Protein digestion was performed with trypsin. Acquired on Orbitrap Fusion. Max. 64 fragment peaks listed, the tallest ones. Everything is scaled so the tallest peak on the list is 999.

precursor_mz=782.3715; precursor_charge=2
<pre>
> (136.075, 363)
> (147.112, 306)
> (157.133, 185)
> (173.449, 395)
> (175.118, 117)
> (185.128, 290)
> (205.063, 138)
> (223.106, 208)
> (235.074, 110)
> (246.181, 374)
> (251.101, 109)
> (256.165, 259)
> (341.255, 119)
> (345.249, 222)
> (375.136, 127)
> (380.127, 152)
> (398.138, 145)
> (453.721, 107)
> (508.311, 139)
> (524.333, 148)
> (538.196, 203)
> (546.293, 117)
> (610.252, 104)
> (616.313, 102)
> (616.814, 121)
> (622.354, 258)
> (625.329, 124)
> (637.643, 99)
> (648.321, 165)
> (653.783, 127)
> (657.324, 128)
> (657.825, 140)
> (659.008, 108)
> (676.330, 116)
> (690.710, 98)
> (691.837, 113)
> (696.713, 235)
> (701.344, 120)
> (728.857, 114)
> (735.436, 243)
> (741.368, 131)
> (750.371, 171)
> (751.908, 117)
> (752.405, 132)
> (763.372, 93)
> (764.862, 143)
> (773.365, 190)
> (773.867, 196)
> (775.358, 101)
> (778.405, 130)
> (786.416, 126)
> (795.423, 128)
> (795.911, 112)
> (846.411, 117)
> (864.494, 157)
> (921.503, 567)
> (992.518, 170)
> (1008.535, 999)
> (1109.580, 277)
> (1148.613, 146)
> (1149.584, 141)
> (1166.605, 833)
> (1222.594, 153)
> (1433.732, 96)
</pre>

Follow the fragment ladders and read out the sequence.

With a charge of 2+, the precursor at m/z 782.3715 amounts to 1562.728 Da as a neutral molecule.

From the C-terminus, the y series, with water plus one proton (19.018) as its origin:
y1 147.112: +128.094 = K
y2 246.181: +99.069 = V
y3 345.249: +99.068 = V
y4 508.311: +163.062 = Y
y5 622.354: +114.043 = N
y6 735.436: +113.082 = L/I
y? 921.503: +186.067 = a mass that would fit W, or A + D, or E + G
y? 1008.535: +87.032 = S
y? 1109.580: +101.045 = T
y? 1166.605: +57.025 = G
Mass difference, last y ion to MH+: 397.13 = a gap, not read here

b ions, from the N-terminus, starting at a proton (1.007):
b2 251.101: +250.094 = a mass that would fit C + F, or S + Y
b3 398.138: +147.037 = M(+15.99)

Result: {250.094}M(ox)GTS{186.067}LNYVVK, incomplete where a mass is shown. I and L are not distinguished.

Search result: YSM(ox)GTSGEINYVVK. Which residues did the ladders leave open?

250.094: YS, 250.095 by calculation
186.067: GE, 186.064 by calculation
The whole peptide comes to 1562.729 Da, against 1562.728 measured.

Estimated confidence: very high
Labelled peaks:
136.075: imm. Y
147.112: y1+
205.063: int. M(ox)G
223.106: a2+
235.074: int. SM(ox)
246.181: y2+
251.101: b2+
345.249: y3+
380.127: b3-H2O+
398.138: b3+
508.311: y4+
538.196: b5-H2O+
546.293: y10-H2O++
622.354: y5+
648.321: y12-H2O++
657.324: y12++
657.825: y12++ isotope
691.837: y13-H2O++
735.436: y6+
750.371: parent-CH4SO++
773.365: parent-H2O++
773.867: parent-NH3++
921.503: y8+
1008.535: y9+
1109.580: y10+
1149.584: y11-NH3+
1166.605: y11+